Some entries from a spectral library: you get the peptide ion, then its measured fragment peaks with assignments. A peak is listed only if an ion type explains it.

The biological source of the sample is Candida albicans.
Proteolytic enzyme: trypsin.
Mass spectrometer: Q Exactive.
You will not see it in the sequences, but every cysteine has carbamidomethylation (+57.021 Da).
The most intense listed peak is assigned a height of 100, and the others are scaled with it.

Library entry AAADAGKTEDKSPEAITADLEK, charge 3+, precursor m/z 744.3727
* {214.1189, 4%} <b3>
* {258.1094, 8%} <internal AAD>
* {258.1452, 6%} <y2-18>
* {276.1549, 5%} <y2>
* {288.1186, 5%} <internal TAD>
* {295.1772, 4%} <internal KSP-18>
* {298.1402, 8%} <internal PEA>
* {313.1874, 9%} <internal KSP>
* {329.1456, 13%} <b4>
* {385.1718, 6%} <internal SPEA>
* {389.2386, 15%} <y3>
* {504.2653, 8%} <y4>
* {575.3057, 10%} <y5>
* {585.3015, 6%} <b7>
* {676.3516, 32%} <y6>
* {686.3431, 6%} <b8>
* {720.6954, 4%} <y21^3>
* {789.4412, 25%} <y7>
* {815.3928, 7%} <b9>
* {860.4716, 47%} <y8>
* {916.4558, 15%} <y17^2>
* {930.4130, 11%} <b10>
* {951.9830, 9%} <y18^2>
* {989.5186, 26%} <y9>
* {1058.5089, 15%} <b11>
* {1086.5670, 100%} <y10>
* {1145.5388, 12%} <b12>
* {1173.6029, 25%} <y11>
* {2089.0354, 17%} <y20>
* {2231.1055, 15%} <prec>
Estimated confidence: firm